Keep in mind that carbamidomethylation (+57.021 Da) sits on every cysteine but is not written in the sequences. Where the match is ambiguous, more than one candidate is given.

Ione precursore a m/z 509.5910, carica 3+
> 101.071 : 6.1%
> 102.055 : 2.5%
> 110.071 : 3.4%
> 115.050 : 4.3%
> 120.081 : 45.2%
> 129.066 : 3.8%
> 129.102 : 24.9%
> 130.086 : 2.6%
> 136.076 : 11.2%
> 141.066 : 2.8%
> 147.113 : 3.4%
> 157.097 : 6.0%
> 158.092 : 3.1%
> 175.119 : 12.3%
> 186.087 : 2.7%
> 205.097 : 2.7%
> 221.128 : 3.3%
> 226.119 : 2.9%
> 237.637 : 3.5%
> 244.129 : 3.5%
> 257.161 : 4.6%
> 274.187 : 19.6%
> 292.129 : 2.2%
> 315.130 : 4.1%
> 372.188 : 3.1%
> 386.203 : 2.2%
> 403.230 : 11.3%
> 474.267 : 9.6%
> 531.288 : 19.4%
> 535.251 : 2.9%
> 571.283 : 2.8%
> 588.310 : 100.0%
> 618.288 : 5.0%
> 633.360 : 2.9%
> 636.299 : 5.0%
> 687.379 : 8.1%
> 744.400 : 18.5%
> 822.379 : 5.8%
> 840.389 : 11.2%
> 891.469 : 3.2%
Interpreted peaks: 101.071 (immonium Q), 102.055 (immonium E), 115.050 (internal GG), 120.081 (immonium F), 129.066 (internal GA), 129.102 (internal GV-28), 136.076 (immonium Y), 157.097 (internal GV), 158.092 (y(1)-17), 175.119 (y(1)), 186.087 (internal GGA), 205.097 (internal FG), 226.119 (b(2)-18), 237.637 (y(4)^2), 244.129 (b(2)), 257.161 (y(2)-17), 274.187 (y(2)), 292.129 (internal QY), 315.130 (internal GGAE), 372.188 (b(3)), 386.203 (y(3)-17), 403.230 (y(3)), 474.267 (y(4)), 531.288 (y(5)), 535.251 (b(4)), 571.283 (y(6)-17), 588.310 (y(6)), 618.288 (b(5)-18), 636.299 (b(5)), 687.379 (y(7)), 744.400 (y(8)), 822.379 (b(7)-18), 840.389 (b(7)), 891.469 (y(9))
Suggested sequence: DKQYTFGVGGAEVR
Confidence: 98%
Share of listed intensity explained: 95%; Source protein: C-reactive protein (Crp, P14847); Position in protein: 89-102; Residues the ladder does not order: D1-K2

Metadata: Organism(s): Mus musculus. Experimental condition: material: blood plasma. Proteolysis was carried out with trypsin. Which fragmentation method? HCD.